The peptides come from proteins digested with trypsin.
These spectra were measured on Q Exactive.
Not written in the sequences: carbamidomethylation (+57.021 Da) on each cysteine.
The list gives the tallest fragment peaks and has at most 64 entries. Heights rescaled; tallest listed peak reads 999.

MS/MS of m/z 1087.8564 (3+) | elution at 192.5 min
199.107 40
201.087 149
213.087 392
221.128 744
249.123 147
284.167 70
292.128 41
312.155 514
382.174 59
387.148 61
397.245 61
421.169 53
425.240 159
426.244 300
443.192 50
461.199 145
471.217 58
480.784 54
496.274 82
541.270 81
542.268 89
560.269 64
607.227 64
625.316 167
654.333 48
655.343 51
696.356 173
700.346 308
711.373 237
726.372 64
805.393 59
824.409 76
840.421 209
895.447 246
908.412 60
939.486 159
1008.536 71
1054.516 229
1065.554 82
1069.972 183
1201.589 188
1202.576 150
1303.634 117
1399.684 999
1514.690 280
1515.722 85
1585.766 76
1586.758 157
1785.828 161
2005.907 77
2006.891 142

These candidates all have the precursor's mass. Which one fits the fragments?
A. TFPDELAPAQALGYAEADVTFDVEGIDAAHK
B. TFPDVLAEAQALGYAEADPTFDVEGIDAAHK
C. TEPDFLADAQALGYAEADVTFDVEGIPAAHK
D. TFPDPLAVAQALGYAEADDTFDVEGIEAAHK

TFPDVLAEAQALGYAEADPTFDVEGIDAAHK, option B.

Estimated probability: 0.99
Peak annotations: 199.107 = internal-PT, 201.087 = internal-AE, 213.087 = internal-PD, 221.128 = a2, 249.123 = b2, 284.167 = y2, 292.128 = internal-GYA, 312.155 = internal-PDV, 387.148 = internal-AEAD, 421.169 = internal-GYAE, 425.240 = internal-PDVL, 426.244 = y4, 443.192 = b4-18, 461.199 = b4, 496.274 = internal-PDVLA, 541.270 = y5, 542.268 = b5-18, 560.269 = b5, 625.316 = internal-PDVLAE, 655.343 = b6-18, 700.346 = y13^2, 711.373 = y7, 726.372 = b7-18, 840.421 = y8, 939.486 = y9, 1054.516 = y10, 1201.589 = y11, 1399.684 = y13, 1514.690 = y14, 1585.766 = y15, 1785.828 = y17, 2005.907 = y19